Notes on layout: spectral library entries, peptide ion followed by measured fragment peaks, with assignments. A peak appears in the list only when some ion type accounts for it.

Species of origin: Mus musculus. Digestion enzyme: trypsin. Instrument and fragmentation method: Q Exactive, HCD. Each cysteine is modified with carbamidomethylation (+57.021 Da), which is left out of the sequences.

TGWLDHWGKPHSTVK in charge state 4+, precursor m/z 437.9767
129.102 667 y1-H2O
130.086 334 y1-NH3
131.082 434 a2
147.113 363 y1
159.076 341 b2
159.091 999 immonium W
216.113 499 int(GW-CO)
235.119 118 int(PH)
244.108 509 int(GW)
253.093 229 int(DH)
334.690 298 y6^2+
366.175 196 int(LDH)
392.879 223 y10^3+
431.224 117 y11^3+
434.261 158 y4
468.918 376 y12^3+
520.289 169 y9^2+
530.946 179 y13^3+
531.275 220 y13^3+ iso1
549.953 383 y14^3+
552.254 110 int(WLDH)
571.316 106 y5
588.819 303 y10^2+
637.824 111 y11-NH3^2+
646.330 238 y11^2+
668.372 470 y6
693.865 109 y12-H2O^2+
702.873 523 y12^2+
853.489 177 y8
1039.569 154 y9
Match confidence: firm

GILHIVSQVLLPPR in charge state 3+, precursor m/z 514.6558
110.071 124 immonium H
143.118 63 a2
175.119 248 y1
272.170 179 y2
352.197 73 y3-NH3
369.223 999 y3
421.256 83 b4
482.308 802 y4
534.340 227 b5
595.393 606 y5
633.403 218 b6
694.462 104 y6
830.485 225 b8-H2O
848.493 357 b8
947.562 255 b9
Match confidence: firm

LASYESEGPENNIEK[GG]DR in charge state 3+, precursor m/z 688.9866
155.081 51 int(GP)
157.133 484 a2
175.118 240 y1
185.128 500 b2
217.082 49 int(ES)
223.107 451 int(SY-CO)
227.101 58 int(PE)
251.102 329 int(SY)
254.148 88 b3-H2O
272.159 73 b3
290.145 191 y2
293.112 75 int(YE)
341.144 46 int(PEN)
380.144 153 int(SYE)
532.283 394 y3
614.796 225 y9^2+
643.310 457 y10^2+
661.324 999 y4
751.344 202 y12^2+
762.325 52 b7-H2O
774.412 352 y5
871.421 57 y6-NH3
888.452 260 y6
1002.489 253 y7
1131.538 80 y8
1228.578 202 y9
1285.611 398 y10
1501.670 139 y12
Match confidence: firm